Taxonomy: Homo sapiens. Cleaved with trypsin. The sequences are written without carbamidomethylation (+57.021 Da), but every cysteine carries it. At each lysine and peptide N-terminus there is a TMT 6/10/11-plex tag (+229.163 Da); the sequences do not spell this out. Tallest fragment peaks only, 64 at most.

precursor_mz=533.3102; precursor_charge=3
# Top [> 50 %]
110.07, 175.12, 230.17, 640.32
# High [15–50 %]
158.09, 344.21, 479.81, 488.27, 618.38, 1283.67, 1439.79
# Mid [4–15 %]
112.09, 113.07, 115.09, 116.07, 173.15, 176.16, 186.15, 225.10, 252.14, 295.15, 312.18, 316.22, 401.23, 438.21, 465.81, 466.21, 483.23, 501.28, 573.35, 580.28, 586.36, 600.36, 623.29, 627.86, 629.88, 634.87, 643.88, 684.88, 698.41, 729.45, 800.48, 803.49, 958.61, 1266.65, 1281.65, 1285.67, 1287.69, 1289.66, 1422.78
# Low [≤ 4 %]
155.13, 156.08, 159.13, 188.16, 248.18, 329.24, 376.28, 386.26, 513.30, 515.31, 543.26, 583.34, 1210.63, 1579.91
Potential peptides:
1) NGSLKPGSSHR	very strong
Mods: only the fixed ones; Formula: C62[13C]8H118N20[15N]2O20; Explained intensity: 63%; Backbone bonds with an ion: 8 of 10; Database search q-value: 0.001; Organism: Homo sapiens; Neutral mass: 1596.909 Da
Matched peaks: {"y1+": 175.12, "y2+": 312.18, "y5+": 543.26, "y6+": 640.32, "y10++": 627.86, "b1+": 344.21, "b2+": 401.23, "b3+": 488.27, "b5+": 958.61, "b5++": 479.81, "b8++": 600.36, "b9++": 643.88, "y1-NH3+": 158.09, "y2-NH3+": 295.15, "y6-NH3+": 623.29, "b4-H2O+": 583.34, "b9-H2O++": 634.87, "a1+": 316.22, "int. SH": 225.10, "int. PGSSH": 466.21, "H immonium": 110.07, "R-NH3 immonium": 112.09, "cleaved tag": 230.17}